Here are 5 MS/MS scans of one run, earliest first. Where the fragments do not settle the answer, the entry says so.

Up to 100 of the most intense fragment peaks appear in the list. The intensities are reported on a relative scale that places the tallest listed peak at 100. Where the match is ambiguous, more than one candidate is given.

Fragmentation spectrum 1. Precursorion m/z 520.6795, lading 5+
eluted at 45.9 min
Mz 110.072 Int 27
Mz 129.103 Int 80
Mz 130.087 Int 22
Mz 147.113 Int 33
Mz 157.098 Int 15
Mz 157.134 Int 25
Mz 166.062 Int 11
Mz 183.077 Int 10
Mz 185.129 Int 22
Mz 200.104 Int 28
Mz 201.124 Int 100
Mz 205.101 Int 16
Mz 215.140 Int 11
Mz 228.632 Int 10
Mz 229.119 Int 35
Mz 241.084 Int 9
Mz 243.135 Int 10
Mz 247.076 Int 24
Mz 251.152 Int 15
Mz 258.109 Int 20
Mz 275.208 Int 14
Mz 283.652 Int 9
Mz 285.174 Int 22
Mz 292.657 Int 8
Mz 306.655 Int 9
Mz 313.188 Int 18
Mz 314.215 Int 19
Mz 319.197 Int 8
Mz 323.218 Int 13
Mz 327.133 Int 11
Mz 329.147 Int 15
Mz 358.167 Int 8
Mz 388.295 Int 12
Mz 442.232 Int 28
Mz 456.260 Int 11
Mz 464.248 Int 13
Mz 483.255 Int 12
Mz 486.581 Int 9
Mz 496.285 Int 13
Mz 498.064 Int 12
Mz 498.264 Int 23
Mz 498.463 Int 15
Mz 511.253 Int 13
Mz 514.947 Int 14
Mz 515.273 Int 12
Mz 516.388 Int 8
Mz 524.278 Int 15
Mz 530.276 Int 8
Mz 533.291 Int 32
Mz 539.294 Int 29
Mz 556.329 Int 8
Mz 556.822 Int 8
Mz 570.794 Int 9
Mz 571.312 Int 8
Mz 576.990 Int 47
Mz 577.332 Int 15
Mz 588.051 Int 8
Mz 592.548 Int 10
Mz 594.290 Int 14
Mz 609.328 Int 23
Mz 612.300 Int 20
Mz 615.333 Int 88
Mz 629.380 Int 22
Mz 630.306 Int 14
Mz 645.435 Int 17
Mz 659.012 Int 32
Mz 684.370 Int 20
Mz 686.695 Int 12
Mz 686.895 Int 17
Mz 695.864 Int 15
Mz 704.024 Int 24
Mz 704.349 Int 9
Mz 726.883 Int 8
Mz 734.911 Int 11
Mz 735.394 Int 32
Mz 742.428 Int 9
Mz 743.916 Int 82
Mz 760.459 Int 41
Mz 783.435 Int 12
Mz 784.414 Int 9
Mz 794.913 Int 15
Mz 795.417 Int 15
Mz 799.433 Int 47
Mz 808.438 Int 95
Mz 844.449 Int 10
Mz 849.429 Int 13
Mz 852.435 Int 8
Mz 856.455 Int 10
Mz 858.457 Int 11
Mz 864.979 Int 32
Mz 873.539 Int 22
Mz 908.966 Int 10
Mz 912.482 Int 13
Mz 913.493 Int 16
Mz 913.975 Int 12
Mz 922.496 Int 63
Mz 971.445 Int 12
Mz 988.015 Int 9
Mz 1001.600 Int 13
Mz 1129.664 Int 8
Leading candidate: IHAREILDS(fo)RGNPTVEVDLHTAK
How sure: less likely
Not ruled out: none in contention
Precursor neutral mass: 2598.361 Da
Ion assignments:
y2-NH3	201.124
y1-H2O	129.103
y1	147.113
b13-H2O++	735.394
immonium H	110.072
y22^5 isotope	498.264
y1-NH3	130.087
y5++	285.174
y6	684.370
b14++ isotope	795.417
b2	251.152
y22^5 2nd isotope	498.463
b12++	695.864
b14++	794.913
b12+++	464.248
y8	912.482
y7	783.435
y22^5	498.064
y4	456.260
b16++	908.966
y4++	228.632
b15++	844.449
y18-H2O++	988.015
b14+++	530.276
y3	319.197

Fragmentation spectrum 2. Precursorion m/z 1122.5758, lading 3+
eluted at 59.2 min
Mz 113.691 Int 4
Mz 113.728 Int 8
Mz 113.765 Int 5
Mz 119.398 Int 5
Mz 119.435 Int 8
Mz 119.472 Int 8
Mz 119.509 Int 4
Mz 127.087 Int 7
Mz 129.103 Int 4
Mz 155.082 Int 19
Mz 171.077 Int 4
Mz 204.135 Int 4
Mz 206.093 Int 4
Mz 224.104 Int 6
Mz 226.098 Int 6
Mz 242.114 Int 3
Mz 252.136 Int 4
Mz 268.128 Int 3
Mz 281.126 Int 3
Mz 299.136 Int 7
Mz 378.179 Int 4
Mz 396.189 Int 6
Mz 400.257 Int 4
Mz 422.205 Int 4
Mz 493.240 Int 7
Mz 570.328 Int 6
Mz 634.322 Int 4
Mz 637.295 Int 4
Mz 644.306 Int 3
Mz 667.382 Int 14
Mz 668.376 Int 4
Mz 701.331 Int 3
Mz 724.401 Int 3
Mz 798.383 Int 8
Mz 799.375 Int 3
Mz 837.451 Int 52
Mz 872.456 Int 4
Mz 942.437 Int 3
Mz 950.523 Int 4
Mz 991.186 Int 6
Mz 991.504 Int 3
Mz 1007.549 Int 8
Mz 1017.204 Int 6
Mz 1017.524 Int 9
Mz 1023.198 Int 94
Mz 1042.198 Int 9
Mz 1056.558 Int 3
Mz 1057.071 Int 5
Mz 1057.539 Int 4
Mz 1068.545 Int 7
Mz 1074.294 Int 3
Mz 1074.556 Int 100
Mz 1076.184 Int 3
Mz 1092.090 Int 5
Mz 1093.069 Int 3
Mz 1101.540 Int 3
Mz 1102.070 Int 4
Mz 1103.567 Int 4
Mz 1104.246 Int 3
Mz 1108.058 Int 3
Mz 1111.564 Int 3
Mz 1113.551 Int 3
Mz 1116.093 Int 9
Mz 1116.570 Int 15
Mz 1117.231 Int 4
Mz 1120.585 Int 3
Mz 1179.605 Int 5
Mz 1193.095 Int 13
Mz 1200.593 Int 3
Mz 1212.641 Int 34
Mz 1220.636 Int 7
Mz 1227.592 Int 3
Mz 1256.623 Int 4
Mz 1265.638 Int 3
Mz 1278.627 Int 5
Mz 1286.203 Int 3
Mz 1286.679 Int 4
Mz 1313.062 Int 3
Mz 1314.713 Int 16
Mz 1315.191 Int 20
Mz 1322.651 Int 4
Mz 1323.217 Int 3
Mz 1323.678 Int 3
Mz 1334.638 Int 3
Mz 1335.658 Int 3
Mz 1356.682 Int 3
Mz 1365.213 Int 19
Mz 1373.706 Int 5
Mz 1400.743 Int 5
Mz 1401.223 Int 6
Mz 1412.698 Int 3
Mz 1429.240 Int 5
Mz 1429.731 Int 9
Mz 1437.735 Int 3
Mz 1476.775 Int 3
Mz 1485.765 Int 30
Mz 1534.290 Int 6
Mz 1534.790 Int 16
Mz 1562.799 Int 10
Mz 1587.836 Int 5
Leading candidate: GSPGPP(ox)GATGFP(ox)GAAGRVGPP(ox)GPSGNIGLP(ox)GPP(ox)GPVGK
How sure: less likely
Not ruled out: none in contention
Precursor neutral mass: 3364.706 Da
Ion assignments:
y36+++	1074.556
y9	837.451
y27++	1212.641
y33++	1485.765
y30++	1365.213
y34++ isotope	1534.790
prec-H2O+++	1116.570
y7	667.382
y35++	1562.799
y32++ isotope	1429.731
y35+++	1042.198
y11	1007.549
b4	299.136
int PGPP(ox)GA	493.240
y34++	1534.290
y6	570.328
b3-H2O	224.104
b5	396.189
y24++	1092.090
y32++	1429.240
b5-H2O	378.179
int PGPP(ox)G	422.205
y1-H2O	129.103
b29-NH3++	1256.623
y37+++	1103.567
y2	204.135
int PGP	252.136
b8	637.295
y4	400.257
y23++	1056.558
b3	242.114
b4-H2O	281.126
b11	942.437
y8	724.401
int GPP(ox)	268.128
y30-NH3++	1356.682

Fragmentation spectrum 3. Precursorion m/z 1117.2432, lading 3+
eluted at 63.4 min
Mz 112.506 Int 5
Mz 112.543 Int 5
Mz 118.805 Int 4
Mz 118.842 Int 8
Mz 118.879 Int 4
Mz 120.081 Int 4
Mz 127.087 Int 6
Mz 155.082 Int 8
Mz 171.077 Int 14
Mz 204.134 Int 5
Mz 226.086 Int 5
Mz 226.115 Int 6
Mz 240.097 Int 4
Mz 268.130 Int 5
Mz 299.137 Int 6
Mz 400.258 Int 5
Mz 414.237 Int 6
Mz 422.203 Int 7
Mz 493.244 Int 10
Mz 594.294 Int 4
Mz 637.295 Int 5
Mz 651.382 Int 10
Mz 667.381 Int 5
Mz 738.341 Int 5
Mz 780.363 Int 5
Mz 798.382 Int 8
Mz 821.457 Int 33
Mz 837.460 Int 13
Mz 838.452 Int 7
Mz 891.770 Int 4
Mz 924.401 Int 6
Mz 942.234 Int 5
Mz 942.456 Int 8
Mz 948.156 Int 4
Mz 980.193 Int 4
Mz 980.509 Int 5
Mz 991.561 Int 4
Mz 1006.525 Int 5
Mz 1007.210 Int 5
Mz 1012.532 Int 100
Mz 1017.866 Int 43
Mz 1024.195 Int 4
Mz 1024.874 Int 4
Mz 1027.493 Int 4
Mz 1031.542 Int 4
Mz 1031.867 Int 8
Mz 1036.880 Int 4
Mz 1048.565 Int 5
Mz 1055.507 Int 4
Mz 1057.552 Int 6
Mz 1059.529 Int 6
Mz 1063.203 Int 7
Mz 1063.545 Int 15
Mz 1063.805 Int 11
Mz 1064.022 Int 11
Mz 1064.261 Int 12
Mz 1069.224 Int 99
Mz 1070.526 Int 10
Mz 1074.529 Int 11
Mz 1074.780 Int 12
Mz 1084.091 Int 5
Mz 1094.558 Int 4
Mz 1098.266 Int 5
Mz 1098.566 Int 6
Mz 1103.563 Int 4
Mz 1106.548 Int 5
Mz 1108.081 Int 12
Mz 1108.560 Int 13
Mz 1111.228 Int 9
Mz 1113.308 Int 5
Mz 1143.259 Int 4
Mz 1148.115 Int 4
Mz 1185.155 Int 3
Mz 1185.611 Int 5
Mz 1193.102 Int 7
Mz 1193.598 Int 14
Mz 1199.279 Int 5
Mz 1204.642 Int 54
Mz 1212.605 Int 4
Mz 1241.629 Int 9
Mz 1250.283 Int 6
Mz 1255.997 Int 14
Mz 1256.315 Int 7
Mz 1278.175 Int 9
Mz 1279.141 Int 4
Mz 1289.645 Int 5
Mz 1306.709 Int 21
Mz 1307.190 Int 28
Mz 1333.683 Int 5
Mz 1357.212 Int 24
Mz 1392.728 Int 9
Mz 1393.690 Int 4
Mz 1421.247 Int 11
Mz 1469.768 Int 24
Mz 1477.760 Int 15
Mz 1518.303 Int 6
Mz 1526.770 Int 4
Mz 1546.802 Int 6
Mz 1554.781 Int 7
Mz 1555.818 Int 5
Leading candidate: GSPGPP(ox)GATGFP(ox)GAAGRVGPP(ox)GPSGNIGLP(ox)GPPGPVGK
How sure: less likely
Not ruled out: GSP(ox)GPPGATGFP(ox)GAAGRVGP(ox)PGPSGNIGLP(ox)GPPGPVGK [less likely]
Precursor neutral mass: 3348.708 Da
Ion assignments for the first candidate:
y36+++	1069.224
y27++	1204.642
y9	821.457
y30++	1357.212
y33++	1477.760
y32++	1421.247
int PGPP(ox)GA	493.244
y7	651.382
y28++	1278.175
y31++	1392.728
prec-H2O+++	1111.228
int PGPP(ox)G	422.203
y35++	1554.781
b4	299.137
y4	400.258
b8	637.295
int GPP(ox)	268.130
y24++	1084.091
y2	204.134
b9	738.341
y23++	1048.565
y26++	1148.115
y11	991.561
immonium F	120.081

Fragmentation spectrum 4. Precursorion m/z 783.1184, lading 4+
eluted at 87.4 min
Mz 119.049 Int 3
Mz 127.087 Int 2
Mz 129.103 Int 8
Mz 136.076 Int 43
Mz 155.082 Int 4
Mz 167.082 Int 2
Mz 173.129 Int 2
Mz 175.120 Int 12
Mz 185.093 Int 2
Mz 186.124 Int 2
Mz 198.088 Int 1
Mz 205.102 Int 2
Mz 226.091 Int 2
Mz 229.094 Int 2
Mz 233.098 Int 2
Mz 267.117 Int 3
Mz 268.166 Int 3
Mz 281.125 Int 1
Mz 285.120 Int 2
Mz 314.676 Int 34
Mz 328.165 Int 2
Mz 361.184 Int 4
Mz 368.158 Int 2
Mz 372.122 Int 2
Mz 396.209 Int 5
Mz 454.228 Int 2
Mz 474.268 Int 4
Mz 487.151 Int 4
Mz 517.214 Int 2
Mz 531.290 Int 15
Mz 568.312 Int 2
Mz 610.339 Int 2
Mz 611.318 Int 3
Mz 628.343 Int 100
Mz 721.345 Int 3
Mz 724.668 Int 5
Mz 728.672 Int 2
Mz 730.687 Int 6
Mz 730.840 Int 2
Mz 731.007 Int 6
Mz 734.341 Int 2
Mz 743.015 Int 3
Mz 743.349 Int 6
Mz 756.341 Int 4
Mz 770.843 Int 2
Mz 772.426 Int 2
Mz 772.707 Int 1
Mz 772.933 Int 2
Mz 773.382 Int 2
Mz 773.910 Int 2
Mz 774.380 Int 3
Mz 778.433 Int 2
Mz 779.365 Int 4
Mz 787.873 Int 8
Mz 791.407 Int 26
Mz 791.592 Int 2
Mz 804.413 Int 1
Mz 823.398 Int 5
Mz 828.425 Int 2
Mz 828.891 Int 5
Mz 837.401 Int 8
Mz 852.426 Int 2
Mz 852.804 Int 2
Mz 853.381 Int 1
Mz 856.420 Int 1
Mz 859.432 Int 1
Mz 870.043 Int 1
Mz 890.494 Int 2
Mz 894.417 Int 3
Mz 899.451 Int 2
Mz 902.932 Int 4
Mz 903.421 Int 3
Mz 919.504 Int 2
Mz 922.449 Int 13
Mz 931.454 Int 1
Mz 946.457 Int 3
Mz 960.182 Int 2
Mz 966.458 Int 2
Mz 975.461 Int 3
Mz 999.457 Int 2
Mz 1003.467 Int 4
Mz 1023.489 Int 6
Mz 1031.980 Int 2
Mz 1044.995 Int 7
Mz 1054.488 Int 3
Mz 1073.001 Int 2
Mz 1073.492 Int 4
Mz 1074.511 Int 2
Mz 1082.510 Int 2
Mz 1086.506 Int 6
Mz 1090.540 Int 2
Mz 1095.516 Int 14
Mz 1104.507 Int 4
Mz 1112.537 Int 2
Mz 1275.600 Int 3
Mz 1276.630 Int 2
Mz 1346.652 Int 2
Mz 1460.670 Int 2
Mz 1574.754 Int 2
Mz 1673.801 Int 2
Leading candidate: C(pyrocam)DIDIRKDLYANNVMSGGTTMYPGIADR
How sure: more likely than not
Not ruled out: none in contention
Precursor neutral mass: 3128.444 Da
Ion assignments:
y6	628.343
immonium Y	136.076
y6++	314.676
y7	791.407
y5	531.290
b9-NH3	1095.516
y8	922.449
y1	175.120
b14++	837.401
b13++	787.873
b19-H2O++	1044.995
y9	1023.489
b14-NH3++	828.891
y7++	396.209
b20++	1104.507
y3	361.184
b15++	902.932
b18++	1003.467
b13-NH3++	779.365
b4	487.151
int PG	155.082
b6	756.341
y4	474.268
b10	1275.600
y6-NH3	611.318
b15-NH3++	894.417
y7-NH3	774.380
int PGI	268.166
b14	1673.801
b8	999.457
b9	1112.537
y6-H2O	610.339
b11	1346.652
b13	1574.754
int PGIAD	454.228
int TM-CO	205.102
b12++	730.840
int NN	229.094
int TM	233.098
int NNV	328.165
y7-H2O	773.382
b12	1460.670
int PG-CO	127.087
b3	372.122

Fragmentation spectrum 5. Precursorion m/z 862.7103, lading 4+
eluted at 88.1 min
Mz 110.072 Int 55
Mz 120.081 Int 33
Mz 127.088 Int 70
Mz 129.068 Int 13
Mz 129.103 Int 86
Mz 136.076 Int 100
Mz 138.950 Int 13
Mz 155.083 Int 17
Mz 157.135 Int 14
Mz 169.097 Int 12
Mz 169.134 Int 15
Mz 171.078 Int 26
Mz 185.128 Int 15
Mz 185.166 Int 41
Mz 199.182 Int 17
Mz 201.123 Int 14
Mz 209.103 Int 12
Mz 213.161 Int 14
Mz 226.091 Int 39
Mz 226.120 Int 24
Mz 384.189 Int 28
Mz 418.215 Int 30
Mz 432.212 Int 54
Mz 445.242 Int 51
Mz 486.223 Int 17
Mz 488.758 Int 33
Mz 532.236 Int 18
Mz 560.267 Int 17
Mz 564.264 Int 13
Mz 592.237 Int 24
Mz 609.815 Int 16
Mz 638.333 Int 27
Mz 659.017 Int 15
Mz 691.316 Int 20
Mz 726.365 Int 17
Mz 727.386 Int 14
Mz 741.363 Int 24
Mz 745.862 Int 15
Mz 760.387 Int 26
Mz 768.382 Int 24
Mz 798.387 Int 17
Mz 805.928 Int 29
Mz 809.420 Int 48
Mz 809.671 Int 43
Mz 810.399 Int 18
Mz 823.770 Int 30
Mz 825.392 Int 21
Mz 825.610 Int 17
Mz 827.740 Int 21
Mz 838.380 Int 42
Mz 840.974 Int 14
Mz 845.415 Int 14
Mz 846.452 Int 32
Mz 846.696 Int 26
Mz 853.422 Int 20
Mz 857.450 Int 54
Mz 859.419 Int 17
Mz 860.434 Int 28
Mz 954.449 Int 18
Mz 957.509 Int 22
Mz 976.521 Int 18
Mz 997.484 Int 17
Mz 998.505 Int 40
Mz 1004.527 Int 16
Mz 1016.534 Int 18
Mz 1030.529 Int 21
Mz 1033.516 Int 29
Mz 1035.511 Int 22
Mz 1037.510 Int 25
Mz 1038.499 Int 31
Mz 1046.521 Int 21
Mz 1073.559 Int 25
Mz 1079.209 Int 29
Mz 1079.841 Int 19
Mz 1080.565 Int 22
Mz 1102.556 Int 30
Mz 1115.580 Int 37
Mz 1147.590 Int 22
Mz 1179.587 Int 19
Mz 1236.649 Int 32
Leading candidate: VIHDNFHIIEGLM(ox)TTVHAITATQKTVDGPSGK picked at isotope +1
How sure: highly likely
Not ruled out: none in contention
Chemical formula: C151H244N42O48S
Protein match: Glyceraldehyde-3-phosphate dehydrogenase (GAPDH, A0A6J0UNX2)
Precursor neutral mass: 3446.812 Da (M+1 peak)
Ion assignments:
y1-H2O	129.103
immonium H	110.072
b7++	432.212
y5	445.242
a2	185.166
immonium F	120.081
b8++	488.758
y17-H2O++	846.452
y16++	805.928
b15-H2O++	860.434
b11++	638.333
y8	760.387
b13++	768.382
y23++	1179.587
y10	1016.534
b14-NH3++	810.399
b6	726.365
y6	560.267
b10++	609.815
b2	213.161
b7-H2O	845.415

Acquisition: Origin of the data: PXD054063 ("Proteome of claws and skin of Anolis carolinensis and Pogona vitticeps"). Species in the dataset: Anolis carolinensis and Pogona vitticeps. Tissue lysed in urea/thiourea/CHAPSO/DTT at 70 °C, homogenized, reduced, alkylated, SP3 bead cleanup, trypsin/LysC digestion, SPE; nano-LC Ultimate 3000 with Orbitrap Exploris 480 and FAIMS. Recorded for this sample: material: back skin. Enzymatic digestion was performed using trypsin. Acquisition: HCD on Orbitrap Exploris 480.